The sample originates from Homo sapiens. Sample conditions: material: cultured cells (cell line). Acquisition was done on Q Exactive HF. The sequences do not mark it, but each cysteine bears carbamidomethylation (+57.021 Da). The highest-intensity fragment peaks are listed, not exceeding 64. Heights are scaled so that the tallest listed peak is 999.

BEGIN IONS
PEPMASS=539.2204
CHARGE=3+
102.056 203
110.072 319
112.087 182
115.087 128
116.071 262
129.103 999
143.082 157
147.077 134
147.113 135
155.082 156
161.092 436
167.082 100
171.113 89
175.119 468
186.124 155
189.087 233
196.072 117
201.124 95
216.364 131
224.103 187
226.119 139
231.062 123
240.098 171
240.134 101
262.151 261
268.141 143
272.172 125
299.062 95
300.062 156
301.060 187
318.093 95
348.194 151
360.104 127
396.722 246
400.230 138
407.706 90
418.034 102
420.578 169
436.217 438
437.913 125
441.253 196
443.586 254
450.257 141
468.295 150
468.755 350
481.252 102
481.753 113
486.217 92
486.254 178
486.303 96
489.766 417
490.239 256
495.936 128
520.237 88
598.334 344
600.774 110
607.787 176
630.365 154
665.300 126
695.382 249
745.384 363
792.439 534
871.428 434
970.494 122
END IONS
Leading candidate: TSDDEVGS[Phospho]PKEESR
Chance of being right: 99%
Could also be: -
Elemental formula: C60H99N18O32P
Precursor error: -1.0 ppm
Explained intensity: 29%
Bonds covered: 5 of 13
Protein: Aftiphilin (AFTPH, Q6ULP2)
Fragment annotation: {"175.119": "y(1)", "262.151": "y(2)", "520.237": "y(4)", "745.384": "y(6)", "189.087": "b(2)", "407.706": "y(7)-H3PO4++", "871.428": "y(8)-H3PO4", "436.217": "y(8)-H3PO4++", "970.494": "y(9)-H3PO4", "607.787": "y(11)-H3PO4++", "665.300": "y(12)-H3PO4++", "161.092": "a(2)", "318.093": "int(SDD)", "360.104": "int(DDE)", "102.056": "Imm-E", "112.087": "Imm-R-NH3"}